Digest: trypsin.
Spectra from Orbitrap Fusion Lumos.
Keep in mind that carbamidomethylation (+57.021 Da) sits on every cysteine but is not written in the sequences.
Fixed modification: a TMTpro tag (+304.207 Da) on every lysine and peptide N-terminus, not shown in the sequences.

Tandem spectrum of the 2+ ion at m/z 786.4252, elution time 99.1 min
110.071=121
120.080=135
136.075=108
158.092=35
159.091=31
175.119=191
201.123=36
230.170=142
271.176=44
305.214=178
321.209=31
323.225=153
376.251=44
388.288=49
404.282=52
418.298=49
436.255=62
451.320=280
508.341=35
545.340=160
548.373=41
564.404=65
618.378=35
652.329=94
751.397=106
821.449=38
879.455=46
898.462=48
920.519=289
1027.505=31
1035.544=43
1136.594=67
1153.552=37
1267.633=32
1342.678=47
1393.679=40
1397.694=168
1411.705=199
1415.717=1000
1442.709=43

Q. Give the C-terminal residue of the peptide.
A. R (arginine).

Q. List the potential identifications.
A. MTDVFEGSIIR
Estimated confidence: 99%

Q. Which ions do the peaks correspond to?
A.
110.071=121 unknown
120.080=135 imm(F)
136.075=108 unknown
158.092=35 y(1)-NH3
159.091=31 unknown
175.119=191 y(1)
201.123=36 unknown
230.170=142 unknown
271.176=44 y(2)-NH3
305.214=178 intact tag
321.209=31 unknown
323.225=153 unknown
376.251=44 unknown
388.288=49 unknown
404.282=52 unknown
418.298=49 unknown
436.255=62 b(1)
451.320=280 unknown
508.341=35 unknown
545.340=160 y(5)
548.373=41 unknown
564.404=65 unknown
618.378=35 unknown
652.329=94 b(3)
751.397=106 b(4)
821.449=38 y(7)
879.455=46 unknown
898.462=48 b(5)
920.519=289 y(8)
1027.505=31 b(6)
1035.544=43 y(9)
1136.594=67 y(10)
1153.552=37 b(8)-H2O
1267.633=32 unknown
1342.678=47 unknown
1393.679=40 unknown
1397.694=168 unknown
1411.705=199 unknown
1415.717=1000 unknown
1442.709=43 unknown

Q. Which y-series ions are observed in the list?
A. y1, y5, y7, y8, y9 and y10.

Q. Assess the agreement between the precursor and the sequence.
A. The calculated m/z equals 786.4248; accordingly, the error equals +0.6 ppm.

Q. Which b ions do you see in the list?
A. b1, b3, b4, b5 and b6.